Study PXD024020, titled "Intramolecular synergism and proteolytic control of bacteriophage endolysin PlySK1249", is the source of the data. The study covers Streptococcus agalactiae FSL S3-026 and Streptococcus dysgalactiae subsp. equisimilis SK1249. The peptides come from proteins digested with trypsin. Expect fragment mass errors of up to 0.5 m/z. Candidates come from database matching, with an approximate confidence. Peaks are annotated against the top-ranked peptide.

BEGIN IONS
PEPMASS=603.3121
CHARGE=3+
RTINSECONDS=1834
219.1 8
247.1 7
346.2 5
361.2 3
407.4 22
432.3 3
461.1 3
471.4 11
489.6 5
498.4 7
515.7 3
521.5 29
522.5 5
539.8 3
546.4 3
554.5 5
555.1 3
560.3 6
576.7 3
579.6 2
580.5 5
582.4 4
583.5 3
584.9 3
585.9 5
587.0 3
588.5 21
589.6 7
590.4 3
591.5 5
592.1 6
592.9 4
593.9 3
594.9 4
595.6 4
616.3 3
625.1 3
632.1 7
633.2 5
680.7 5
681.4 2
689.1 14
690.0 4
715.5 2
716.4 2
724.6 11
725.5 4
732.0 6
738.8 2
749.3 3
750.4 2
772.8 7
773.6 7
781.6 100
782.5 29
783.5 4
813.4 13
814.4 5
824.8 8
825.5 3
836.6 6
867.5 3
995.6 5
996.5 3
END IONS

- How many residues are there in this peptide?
  The peptide has 17 residues.

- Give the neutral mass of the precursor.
  1806.914 Da, i.e. (m/z − 1.00728) × 3.

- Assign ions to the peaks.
  346.2 = y3, 560.3 = y5, 716.4 = y7, 813.4 = y8, 407.4 = y8²⁺, 471.4 = y9²⁺, 539.8 = y10²⁺, 588.5 = y11²⁺, 689.1 = y13²⁺, 724.6 = y14²⁺, 781.6 = y15²⁺, 521.5 = y15³⁺, 247.1 = b2, 361.2 = b3, 432.3 = b4, 867.5 = b8, 995.6 = b9, 732.0 = b14²⁺, 814.4 = y8 M+1, 996.5 = b9 M+1

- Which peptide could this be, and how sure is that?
  FVNANSPHKPGVVDGNR
P(correct): 99%